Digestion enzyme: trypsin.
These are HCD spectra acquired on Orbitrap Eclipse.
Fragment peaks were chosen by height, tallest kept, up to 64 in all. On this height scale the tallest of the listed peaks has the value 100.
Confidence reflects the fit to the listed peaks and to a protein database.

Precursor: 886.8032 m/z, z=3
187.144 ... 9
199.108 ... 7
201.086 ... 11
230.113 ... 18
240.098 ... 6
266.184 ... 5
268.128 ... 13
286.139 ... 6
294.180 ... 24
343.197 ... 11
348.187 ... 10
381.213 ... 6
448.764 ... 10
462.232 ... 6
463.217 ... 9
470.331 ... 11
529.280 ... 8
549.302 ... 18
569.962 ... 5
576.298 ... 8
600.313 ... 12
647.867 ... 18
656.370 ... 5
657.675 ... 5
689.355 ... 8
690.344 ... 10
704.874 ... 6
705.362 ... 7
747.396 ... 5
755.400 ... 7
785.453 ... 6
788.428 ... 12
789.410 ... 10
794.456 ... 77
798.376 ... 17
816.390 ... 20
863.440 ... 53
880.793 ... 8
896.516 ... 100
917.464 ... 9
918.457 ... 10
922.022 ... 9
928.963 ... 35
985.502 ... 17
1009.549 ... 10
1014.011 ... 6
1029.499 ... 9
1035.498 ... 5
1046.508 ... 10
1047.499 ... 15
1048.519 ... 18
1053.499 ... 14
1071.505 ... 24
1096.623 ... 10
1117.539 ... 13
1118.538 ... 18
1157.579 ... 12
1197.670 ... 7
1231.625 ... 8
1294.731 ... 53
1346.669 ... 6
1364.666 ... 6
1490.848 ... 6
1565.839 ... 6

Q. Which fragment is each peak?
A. y3^2 +ILK = 187.144, y4 +P = 470.331, y8 = 896.516, y8^2 = 448.764, y10 +SL = 1096.623, y11 +T = 1197.670, y12 +P = 1294.731, y12^2 = 647.867, y14 +PV = 1490.848, y15^2 +P = 794.456, y18^2 +PGT = 922.022, b2 +TQ = 230.113, b3 +L = 343.197, b4 +W = 529.280, b5 +A = 600.313, b7 +SE = 816.390, b10 +PGT = 1071.505, b13 +PPV = 1364.666, y15-18^2 = 785.453, b7-18 = 798.376, b10-18 = 1053.499, b13-18 = 1346.669, precursor-18^3 = 880.793, internal TP = 199.108, internal PTS-18 = 268.128, internal PTS = 286.139, internal PPV = 294.180, internal PGTPPV = 549.302

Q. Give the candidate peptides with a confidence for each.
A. TQLWASEPGTPPVPTSLPSQNPILK (0.99)
Probable co-eluting peptide: TIGTKPVAHIDQFTTDMLGSAELAEEVNLNGSGK, 4+, precursor 886.69. Ions: y4 = 348.187, y5 = 462.232, y7 = 689.355, y8 = 788.428, y9 = 917.464, y10 = 1046.508, y11 = 1117.539